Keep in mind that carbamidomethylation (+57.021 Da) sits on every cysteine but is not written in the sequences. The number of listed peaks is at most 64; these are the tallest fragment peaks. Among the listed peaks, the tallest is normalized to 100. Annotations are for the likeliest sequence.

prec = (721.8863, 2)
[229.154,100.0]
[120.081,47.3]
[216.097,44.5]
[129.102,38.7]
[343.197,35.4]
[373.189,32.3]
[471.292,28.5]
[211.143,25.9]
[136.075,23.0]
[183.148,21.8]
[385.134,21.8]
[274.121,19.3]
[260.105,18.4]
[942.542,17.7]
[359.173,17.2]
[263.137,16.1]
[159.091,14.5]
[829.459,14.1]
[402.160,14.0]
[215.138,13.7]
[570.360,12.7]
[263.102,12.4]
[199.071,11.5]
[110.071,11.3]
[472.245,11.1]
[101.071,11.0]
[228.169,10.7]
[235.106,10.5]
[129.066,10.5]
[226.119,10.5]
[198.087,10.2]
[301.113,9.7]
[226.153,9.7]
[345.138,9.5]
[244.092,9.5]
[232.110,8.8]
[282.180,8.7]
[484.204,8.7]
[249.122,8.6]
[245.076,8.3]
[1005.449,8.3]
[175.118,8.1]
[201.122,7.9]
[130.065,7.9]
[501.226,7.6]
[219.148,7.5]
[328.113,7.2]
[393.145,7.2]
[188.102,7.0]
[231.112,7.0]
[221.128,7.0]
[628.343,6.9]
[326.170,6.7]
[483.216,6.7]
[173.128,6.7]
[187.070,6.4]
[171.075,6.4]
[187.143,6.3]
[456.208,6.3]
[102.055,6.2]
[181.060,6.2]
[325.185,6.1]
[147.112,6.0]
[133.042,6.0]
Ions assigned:
343.197 y3 +PLN
471.292 y4 +K
570.360 y5 +V
829.459 y7 +CV
942.542 y8 +L
216.097 b2 +TN
345.138 b3 +E
402.160 b4 +G
501.226 b5 +V
325.185 y3-H2O
326.170 y3-NH3
198.087 b2-H2O
199.071 b2-NH3
328.113 b3-NH3
385.134 b4-NH3
483.216 b5-H2O
484.204 b5-NH3
188.102 a2
301.113 internal-NEG
359.173 internal-CVV
373.189 internal-VLC
102.055 imm E
133.042 imm C(cam)
Candidate sequences:
  TNEGVLCVVKPLN - 99%
PTMs: only the fixed ones | Molecular formula: C62H107N17O20S | Precursor error: -1.3 ppm | Cleavages seen: 8 of 12 | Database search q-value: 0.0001 | Measured neutral mass: 1441.758 Da | Cleavage: one end was not made by the enzyme | Residues the ladder does not order: T1-N2, C7-V8, P11-N13

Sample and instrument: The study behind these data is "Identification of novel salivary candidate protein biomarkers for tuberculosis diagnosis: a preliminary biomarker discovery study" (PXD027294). This one is from Homo sapiens. Sample details: material: saliva. The proteins had been digested by trypsin. Instrument = Q Exactive; fragmentation = HCD.